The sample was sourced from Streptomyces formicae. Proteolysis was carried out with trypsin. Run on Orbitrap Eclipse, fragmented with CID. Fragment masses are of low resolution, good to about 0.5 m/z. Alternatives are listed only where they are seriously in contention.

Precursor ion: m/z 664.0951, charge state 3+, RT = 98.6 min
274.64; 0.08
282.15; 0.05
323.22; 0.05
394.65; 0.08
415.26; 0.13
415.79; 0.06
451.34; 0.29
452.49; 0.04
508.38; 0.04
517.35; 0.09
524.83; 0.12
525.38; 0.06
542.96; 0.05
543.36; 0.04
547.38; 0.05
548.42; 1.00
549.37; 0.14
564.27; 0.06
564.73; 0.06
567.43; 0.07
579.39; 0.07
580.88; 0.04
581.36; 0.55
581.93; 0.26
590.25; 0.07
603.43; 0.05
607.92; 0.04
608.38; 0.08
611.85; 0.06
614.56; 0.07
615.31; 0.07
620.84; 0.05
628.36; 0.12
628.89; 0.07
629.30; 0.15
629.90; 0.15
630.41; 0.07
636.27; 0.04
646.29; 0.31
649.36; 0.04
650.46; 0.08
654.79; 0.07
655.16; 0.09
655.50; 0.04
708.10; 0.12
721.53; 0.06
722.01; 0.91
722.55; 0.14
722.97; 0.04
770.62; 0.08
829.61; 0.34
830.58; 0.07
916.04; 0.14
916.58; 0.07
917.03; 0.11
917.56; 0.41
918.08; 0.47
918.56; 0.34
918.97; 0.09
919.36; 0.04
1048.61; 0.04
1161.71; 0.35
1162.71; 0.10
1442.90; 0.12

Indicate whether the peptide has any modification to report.
Yes. Modification(s): a TMTpro tag on the N-terminus and a TMTpro tag on K12.

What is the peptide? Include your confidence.
[+304.2071]-VLRDFLIPALPK[+304.2071] (firm)

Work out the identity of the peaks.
{"394.65": "b4++", "415.26": "y5++", "451.34": "y1", "452.49": "y1 isotope", "517.35": "b2", "524.83": "b6++", "548.42": "y2", "549.37": "y2 isotope", "581.36": "b7++", "629.90": "b8++", "650.46": "y9-H2O++", "655.50": "b3-H2O", "722.01": "b10++", "829.61": "y5", "830.58": "y5 isotope", "917.56": "b5-H2O", "1048.61": "b6", "1161.71": "b7", "1162.71": "b7 isotope", "1442.90": "b10"}

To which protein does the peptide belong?
o-succinylbenzoate synthase (KY5_7740, A0A291QMH2), residues 66 to 77.

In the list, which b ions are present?
b2, b4, b6, b7, b8 and b10.

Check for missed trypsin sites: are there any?
The peptide has 1, after R3.

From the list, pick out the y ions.
y1, y2 and y5.